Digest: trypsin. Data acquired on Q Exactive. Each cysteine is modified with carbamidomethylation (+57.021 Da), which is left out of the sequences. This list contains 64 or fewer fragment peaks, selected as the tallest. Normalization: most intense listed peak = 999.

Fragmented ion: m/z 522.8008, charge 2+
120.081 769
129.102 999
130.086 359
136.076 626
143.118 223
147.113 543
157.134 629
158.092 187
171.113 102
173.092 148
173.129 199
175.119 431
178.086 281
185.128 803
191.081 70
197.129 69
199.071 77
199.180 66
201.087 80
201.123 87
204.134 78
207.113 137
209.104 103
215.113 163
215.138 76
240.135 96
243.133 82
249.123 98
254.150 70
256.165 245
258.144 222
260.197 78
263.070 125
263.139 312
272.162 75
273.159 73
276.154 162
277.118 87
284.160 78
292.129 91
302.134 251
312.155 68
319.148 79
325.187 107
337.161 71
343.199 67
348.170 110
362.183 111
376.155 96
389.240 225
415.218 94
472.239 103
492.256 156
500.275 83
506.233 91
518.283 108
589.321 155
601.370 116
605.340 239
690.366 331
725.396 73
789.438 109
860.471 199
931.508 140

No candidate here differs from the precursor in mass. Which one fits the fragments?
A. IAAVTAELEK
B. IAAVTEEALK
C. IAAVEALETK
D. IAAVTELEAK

Pick A, IAAVTAELEK.

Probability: 0.99
Explained peaks: 129.10 y1-H2O | 130.09 y1-NH3 | 147.11 y1 | 157.13 a2 | 185.13 b2 | 254.15 internal-AVT-H2O | 256.17 b3 | 258.14 y2-H2O | 272.16 internal-AVT | 276.15 y2 | 302.13 internal-TAE | 343.20 internal-AAVT | 389.24 y3 | 415.22 internal-TAEL | 500.28 y4-H2O | 518.28 y4 | 589.32 y5 | 690.37 y6 | 789.44 y7 | 860.47 y8 | 931.51 y9